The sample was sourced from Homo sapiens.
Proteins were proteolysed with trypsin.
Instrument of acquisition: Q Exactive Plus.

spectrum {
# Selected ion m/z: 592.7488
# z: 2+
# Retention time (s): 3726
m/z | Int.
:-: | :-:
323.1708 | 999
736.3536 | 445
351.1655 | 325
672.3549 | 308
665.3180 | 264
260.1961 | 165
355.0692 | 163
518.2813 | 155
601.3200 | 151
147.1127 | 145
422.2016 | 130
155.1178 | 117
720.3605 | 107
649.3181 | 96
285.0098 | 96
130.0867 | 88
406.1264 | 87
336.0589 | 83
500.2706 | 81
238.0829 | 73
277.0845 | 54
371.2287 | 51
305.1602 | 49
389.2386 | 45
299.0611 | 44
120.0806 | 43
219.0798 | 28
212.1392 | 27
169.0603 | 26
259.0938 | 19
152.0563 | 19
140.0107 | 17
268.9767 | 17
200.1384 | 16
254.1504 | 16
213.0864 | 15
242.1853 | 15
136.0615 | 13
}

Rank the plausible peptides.
(pyro)-QGS(ph)LAM(ox)EELK (confidence 99%)

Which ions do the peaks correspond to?
y6: 736.3536
b4-H3PO4: 351.1655
y6-CH4SO: 672.3549
y5: 665.3180
y2: 260.1961
y4: 518.2813
y5-CH4SO: 601.3200
y1: 147.1127
b5-H3PO4: 422.2016
y1-NH3: 130.0867
int. M(ox)EE: 406.1264
b3: 336.0589
y4-H2O: 500.2706
b3-H3PO4: 238.0829
int. M(ox)E: 277.0845
y3-H2O: 371.2287
y3: 389.2386
int. AM(ox): 219.0798
b2: 169.0603
int. EE: 259.0938
y2-H2O: 242.1853